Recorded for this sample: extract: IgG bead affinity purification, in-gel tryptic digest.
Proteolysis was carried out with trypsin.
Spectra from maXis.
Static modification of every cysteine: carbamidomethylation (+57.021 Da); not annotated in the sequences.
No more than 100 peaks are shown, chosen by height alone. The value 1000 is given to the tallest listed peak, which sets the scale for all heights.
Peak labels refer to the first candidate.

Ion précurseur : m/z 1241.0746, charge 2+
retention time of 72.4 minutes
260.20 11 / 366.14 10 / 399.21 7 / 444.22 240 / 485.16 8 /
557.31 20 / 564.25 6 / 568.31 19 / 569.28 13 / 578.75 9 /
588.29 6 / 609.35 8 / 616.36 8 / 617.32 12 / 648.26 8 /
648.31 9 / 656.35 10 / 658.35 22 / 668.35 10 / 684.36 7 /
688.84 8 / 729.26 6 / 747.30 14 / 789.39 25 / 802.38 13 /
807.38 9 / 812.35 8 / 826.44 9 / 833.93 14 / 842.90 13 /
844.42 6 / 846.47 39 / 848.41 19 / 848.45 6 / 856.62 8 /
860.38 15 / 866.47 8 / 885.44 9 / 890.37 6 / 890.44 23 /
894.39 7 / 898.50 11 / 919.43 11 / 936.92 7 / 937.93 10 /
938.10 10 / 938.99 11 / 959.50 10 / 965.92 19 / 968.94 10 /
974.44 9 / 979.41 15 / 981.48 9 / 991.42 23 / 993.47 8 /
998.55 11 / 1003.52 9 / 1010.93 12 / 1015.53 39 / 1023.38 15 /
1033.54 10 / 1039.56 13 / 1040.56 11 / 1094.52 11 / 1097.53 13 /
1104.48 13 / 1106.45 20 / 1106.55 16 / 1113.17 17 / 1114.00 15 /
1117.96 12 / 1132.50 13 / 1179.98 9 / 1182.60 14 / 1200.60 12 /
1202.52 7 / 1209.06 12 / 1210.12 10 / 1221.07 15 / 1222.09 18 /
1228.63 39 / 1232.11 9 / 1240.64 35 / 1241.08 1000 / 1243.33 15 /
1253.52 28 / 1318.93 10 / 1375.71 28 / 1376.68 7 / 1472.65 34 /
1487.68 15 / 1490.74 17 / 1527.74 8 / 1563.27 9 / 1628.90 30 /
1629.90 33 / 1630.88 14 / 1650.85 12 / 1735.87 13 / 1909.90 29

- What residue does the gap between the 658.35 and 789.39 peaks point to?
  The match is methionine (M): gap 131.04, residue mass 131.04.

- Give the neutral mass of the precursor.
  From (m/z − 1.00728) × 2 we get 2480.135 Da.

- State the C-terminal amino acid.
  It is arginine (R).

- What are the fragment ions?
  m/z 1241.08: precursor²⁺
m/z 444.22: y4
m/z 1228.63: y11
m/z 1253.52: b11
m/z 1375.71: y12
m/z 789.39: y7
m/z 991.42: b9
m/z 890.44: y8
m/z 658.35: y6
m/z 1106.45: b10
m/z 557.31: y5
m/z 1490.74: y13
m/z 860.38: b8
m/z 747.30: b7
m/z 802.38: y14-H2O²⁺
m/z 1003.52: y9

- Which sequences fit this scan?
  GNEM[+15.9949]AEVLMDFPQLTMTLPDGR
Certainty: 99%

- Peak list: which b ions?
  b7, b8, b9, b10 and b11.